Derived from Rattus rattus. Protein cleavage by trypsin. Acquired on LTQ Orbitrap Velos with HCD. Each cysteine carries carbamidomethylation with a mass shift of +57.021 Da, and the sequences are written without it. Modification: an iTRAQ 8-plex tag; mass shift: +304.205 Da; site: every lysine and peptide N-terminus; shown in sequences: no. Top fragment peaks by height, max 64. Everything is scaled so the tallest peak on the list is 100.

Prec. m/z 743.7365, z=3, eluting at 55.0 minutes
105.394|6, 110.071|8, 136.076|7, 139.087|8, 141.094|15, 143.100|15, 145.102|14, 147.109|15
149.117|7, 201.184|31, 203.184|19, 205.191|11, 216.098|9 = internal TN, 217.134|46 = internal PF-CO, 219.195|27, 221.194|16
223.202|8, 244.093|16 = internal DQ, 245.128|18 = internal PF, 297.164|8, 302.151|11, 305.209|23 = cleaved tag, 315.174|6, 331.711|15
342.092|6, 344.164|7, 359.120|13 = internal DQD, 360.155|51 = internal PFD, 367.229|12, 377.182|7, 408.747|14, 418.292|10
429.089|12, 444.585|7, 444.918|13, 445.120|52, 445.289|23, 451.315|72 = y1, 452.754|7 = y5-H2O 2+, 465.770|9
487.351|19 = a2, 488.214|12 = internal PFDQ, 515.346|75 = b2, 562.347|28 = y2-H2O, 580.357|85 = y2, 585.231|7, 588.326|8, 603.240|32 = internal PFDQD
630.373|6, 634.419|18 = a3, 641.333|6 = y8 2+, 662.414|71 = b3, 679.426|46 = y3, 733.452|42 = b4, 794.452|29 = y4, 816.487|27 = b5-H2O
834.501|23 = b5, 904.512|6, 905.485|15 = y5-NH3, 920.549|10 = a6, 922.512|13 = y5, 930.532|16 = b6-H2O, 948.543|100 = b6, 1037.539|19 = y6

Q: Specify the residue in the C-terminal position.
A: That is lysine (K).

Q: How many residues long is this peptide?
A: It contains 14 residues.

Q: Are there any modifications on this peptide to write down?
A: Nope.

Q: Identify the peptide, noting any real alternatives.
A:
1. PLFATNPFDQDVEK (prob. 99%)

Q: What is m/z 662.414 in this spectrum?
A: m/z 662.414 corresponds to b3, i.e. the first 3 residues (PLF), charge 1+.

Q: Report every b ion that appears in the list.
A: b2, b3, b4, b5 and b6.

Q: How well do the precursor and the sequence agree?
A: The theoretical m/z is 743.7386, which gives an error of -2.8 ppm.